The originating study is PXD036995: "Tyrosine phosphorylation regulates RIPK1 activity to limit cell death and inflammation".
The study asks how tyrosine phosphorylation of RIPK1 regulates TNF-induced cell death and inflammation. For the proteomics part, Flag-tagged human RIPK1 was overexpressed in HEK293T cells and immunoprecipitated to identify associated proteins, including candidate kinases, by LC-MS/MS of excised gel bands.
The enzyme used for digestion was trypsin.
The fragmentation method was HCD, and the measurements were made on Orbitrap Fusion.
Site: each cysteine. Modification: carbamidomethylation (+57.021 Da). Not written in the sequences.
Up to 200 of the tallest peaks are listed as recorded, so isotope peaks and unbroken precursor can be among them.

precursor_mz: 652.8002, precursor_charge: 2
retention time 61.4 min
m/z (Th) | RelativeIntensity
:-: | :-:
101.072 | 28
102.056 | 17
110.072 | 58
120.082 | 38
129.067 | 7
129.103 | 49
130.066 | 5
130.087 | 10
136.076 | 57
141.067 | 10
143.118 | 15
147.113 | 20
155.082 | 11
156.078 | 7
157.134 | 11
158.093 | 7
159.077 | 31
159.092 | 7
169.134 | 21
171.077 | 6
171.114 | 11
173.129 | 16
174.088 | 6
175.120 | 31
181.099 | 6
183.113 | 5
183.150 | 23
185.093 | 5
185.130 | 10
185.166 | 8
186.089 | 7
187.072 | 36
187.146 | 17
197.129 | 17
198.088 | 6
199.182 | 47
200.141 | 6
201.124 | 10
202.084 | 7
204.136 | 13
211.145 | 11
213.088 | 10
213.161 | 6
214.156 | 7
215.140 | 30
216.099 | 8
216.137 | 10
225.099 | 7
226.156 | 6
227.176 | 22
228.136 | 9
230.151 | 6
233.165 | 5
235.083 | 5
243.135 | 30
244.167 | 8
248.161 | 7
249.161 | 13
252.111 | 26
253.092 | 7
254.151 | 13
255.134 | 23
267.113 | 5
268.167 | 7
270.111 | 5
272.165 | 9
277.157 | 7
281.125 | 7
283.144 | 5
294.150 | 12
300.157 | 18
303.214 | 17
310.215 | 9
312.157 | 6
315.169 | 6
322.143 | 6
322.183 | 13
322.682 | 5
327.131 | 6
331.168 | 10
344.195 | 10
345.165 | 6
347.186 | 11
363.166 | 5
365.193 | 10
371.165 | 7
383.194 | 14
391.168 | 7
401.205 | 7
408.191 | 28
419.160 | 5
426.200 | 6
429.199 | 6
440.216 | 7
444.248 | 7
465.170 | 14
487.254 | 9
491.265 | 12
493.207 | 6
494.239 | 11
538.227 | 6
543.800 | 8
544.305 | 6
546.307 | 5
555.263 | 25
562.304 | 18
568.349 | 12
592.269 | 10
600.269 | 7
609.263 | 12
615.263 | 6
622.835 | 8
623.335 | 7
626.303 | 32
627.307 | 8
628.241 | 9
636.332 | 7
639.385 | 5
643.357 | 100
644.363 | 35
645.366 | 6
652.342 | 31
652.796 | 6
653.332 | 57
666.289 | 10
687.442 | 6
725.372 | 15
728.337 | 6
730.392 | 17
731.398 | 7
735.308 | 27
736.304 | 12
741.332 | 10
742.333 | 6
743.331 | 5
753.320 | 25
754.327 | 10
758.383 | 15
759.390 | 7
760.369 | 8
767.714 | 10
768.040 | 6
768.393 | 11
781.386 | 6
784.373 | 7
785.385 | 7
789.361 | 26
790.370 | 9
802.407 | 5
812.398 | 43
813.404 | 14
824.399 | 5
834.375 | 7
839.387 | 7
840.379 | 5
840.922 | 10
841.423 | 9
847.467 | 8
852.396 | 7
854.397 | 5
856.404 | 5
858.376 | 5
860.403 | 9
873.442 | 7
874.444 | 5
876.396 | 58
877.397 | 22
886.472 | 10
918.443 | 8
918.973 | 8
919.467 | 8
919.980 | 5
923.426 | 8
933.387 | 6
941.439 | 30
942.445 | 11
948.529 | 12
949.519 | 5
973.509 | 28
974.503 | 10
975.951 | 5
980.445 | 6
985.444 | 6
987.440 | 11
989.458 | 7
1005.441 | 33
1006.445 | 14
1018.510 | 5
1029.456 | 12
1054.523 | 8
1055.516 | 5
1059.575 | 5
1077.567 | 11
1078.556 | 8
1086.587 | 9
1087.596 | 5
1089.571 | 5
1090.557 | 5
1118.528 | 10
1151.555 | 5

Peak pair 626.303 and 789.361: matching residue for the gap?
The distance between the peaks is 163.058, which fits the residue mass of tyrosine (Y), 163.063.

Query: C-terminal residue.
The residue is lysine (K).

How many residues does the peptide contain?
It has 11 residues.

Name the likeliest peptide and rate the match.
{"N[Deamidated]ALESYAFNM[Oxidation]K": "98%"}

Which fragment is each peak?
y1 = 147.113, y2 = 294.150, y3 = 408.191, y4 = 555.263, y5 = 626.303, y6 = 789.361, y7 = 876.396, y8 = 1005.441, y9 = 1118.528, b2 = 187.072, b3 = 300.157, b4 = 429.199, y1-H2O = 129.103, y1-NH3 = 130.087, y2-CH4SO = 230.151, y3-CH4SO = 344.195, y3-NH3 = 391.168, y4-CH4SO = 491.265, y5-CH4SO = 562.304, y7-CH4SO = 812.398, y7-H2O = 858.376, y8-CH4SO = 941.439, y8-H2O = 987.440, y9-CH4SO = 1054.523, a2 = 159.077, a3 = 272.165, a4 = 401.205, precursor++ = 652.796, SYA internal = 322.143, immonium E = 102.056, immonium F = 120.082, immonium Y = 136.076, y5 isotope = 627.307, y6 isotope = 790.370, y7-CH4SO isotope = 813.404, y7 isotope = 877.397, y8-CH4SO isotope = 942.445, y8 isotope = 1006.445

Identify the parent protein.
Heat shock 70 kDa protein 1-like (HSPA1L, P34931), residues 542 to 552; it is shared, with other genes numbering 1.

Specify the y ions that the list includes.
y1, y2, y3, y4, y5, y6, y7, y8 and y9.

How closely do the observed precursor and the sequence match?
That is an error of +8.0 ppm, since the calculated m/z is 652.7950.